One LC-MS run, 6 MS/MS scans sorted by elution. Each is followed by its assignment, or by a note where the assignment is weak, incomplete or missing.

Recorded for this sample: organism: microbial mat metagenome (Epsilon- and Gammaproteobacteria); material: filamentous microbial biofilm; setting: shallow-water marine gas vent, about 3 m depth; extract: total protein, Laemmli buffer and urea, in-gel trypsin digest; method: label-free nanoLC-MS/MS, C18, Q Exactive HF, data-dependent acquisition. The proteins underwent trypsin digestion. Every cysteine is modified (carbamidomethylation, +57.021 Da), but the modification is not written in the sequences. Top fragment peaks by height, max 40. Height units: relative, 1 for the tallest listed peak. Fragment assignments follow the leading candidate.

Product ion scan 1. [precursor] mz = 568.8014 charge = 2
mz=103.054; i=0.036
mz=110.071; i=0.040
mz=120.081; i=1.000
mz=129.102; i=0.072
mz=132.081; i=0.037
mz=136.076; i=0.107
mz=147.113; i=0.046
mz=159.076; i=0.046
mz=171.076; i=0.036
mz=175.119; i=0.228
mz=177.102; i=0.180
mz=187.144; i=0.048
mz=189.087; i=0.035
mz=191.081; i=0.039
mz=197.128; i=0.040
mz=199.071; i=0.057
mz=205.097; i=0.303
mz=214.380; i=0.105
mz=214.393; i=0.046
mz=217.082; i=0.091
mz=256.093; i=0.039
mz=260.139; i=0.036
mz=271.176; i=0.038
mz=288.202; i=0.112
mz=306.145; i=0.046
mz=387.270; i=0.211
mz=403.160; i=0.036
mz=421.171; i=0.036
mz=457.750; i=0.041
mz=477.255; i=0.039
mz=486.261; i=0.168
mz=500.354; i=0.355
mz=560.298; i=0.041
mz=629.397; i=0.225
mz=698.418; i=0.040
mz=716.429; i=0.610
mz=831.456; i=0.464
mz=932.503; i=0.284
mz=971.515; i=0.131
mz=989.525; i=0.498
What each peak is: none
Best hit: no reliable match
Measured neutral mass: 1135.588 Da

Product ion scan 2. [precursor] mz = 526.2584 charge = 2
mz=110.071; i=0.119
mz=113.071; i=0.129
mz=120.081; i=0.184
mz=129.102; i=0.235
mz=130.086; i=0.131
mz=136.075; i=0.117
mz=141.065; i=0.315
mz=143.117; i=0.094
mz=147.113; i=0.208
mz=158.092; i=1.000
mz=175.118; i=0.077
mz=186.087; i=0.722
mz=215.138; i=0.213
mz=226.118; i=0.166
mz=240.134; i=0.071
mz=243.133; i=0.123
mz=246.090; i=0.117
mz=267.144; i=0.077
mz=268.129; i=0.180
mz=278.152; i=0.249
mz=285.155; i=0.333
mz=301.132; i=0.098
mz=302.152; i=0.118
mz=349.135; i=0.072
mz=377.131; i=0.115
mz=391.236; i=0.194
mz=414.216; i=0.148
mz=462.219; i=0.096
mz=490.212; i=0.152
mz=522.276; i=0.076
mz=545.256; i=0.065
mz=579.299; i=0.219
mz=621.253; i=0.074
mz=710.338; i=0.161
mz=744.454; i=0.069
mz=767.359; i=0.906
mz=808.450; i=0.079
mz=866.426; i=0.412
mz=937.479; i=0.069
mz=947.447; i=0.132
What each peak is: y1 (147.113); y2 (278.152); y3 (391.236); y4 (522.276); y5 (579.299); y6 (710.338); y7 (767.359); y8 (866.426); b2 (186.087); b3 (285.155); y1-18 (129.102); y1-17 (130.086); b3-18 (267.144); b3-17 (268.129); a2 (158.092); internal-GMG (246.090); internal-GML (302.152); internal-GMGM (377.131)
Best hit: NAVGMGMLMK
Certainty: very strong
Could also be: none
Measured neutral mass: 1050.502 Da

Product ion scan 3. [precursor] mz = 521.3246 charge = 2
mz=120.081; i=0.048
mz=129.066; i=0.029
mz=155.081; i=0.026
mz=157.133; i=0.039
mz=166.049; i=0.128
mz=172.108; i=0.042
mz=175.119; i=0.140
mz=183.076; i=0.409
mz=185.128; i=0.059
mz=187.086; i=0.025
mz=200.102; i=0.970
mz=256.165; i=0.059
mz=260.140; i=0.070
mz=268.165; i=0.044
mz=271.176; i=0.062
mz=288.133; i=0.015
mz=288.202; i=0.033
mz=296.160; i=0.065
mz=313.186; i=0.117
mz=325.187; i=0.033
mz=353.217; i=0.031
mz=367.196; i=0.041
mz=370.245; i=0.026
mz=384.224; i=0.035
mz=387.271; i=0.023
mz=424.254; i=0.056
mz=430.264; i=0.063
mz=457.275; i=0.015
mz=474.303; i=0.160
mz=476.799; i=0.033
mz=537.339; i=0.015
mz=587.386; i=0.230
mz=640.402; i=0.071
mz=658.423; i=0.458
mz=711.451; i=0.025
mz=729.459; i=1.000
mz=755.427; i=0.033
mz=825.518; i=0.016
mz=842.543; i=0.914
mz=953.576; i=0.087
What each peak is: y1 (175.119); y2 (288.202); y3 (387.271); y4 (474.303); y5 (587.386); y6 (658.423); y7 (729.459); y8 (842.543); b2 (200.102); b3 (313.186); b4 (384.224); y2-17 (271.176); y3-17 (370.245); y4-17 (457.275); y7-18 (711.451); y8-17 (825.518); y9-17 (953.576); y9-18^2 (476.799); b2-17 (183.076); b3-17 (296.160); b4-17 (367.196); a2 (172.108); internal-IA-28 (157.133); internal-IA (185.128); internal-IAA (256.165)
Best hit: AQIAALSVIR
Certainty: very strong
Could also be: none
Measured neutral mass: 1040.635 Da

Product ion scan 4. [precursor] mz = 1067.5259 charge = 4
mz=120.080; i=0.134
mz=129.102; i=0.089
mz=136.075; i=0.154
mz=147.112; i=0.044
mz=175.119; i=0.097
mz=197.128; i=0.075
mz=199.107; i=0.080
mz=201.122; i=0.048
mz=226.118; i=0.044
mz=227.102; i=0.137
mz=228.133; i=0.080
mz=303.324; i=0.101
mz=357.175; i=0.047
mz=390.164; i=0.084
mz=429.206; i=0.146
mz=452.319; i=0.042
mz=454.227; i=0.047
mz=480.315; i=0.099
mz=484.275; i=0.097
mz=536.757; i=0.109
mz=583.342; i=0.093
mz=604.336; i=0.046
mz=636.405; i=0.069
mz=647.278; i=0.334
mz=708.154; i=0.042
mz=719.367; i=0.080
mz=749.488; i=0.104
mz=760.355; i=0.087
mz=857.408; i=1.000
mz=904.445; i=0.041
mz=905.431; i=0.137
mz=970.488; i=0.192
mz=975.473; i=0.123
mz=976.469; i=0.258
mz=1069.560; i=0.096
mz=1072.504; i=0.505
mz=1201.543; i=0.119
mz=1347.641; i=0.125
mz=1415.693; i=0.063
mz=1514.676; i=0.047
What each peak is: y1 (175.119); y5 (647.278); y6 (760.355); y9 (1072.504); y9^2 (536.757); y10 (1201.543); y12 (1415.693); b2 (228.133); internal-IEPN (454.227); Imm-F (120.080); Imm-Y (136.075)
Best hit: LNTGDVITLKPYDGVIECNGEVVSEFTIEPNTLPDEMR picked at isotope +2
Certainty: weak
Could also be: none
Measured neutral mass: 4266.074 Da (M+2 peak)

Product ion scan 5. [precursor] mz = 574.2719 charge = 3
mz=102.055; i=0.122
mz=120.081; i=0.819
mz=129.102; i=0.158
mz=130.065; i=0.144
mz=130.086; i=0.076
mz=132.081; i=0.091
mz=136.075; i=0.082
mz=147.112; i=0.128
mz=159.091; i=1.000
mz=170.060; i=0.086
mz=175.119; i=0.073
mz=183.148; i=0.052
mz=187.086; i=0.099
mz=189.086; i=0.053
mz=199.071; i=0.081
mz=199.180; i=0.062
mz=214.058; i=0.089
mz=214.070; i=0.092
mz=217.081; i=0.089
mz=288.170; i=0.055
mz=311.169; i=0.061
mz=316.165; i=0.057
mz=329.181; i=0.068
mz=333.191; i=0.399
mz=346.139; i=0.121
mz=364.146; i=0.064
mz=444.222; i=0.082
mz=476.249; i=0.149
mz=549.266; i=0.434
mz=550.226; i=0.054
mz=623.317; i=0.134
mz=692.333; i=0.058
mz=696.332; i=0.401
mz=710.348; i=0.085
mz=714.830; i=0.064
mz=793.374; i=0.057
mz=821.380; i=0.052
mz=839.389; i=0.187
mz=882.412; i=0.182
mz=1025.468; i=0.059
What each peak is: none
Best hit: no reliable match
Measured neutral mass: 1719.794 Da

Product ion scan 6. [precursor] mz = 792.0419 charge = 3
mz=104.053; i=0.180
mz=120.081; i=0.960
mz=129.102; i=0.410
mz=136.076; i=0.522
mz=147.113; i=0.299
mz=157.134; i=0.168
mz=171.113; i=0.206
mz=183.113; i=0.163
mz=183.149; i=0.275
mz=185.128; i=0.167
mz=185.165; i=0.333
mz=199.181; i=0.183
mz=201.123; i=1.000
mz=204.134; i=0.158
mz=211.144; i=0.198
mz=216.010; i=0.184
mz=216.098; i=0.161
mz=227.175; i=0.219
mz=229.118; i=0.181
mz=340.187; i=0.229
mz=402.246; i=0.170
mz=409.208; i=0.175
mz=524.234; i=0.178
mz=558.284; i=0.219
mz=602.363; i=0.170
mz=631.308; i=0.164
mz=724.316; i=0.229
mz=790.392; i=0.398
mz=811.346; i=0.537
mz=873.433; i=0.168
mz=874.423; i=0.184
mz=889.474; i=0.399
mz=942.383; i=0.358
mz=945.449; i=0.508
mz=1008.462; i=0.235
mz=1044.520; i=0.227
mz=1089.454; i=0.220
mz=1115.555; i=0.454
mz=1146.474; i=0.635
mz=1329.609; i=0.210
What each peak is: y1 (147.113); y2 (204.134); y8 (790.392); y10 (1008.462); y1-18 (129.102); a2 (185.165); Imm-M (104.053); Imm-Y (136.076)
Best hit: VLPIEAYGIEMM(+15.99)SMGSLAEEGK picked at isotope +3
Certainty: very weak
Could also be: VLPIEAYGIEM(+15.99)MSMGSLAEEGK picked at isotope +3 [very weak]
Measured neutral mass: 2373.104 Da (M+3 peak)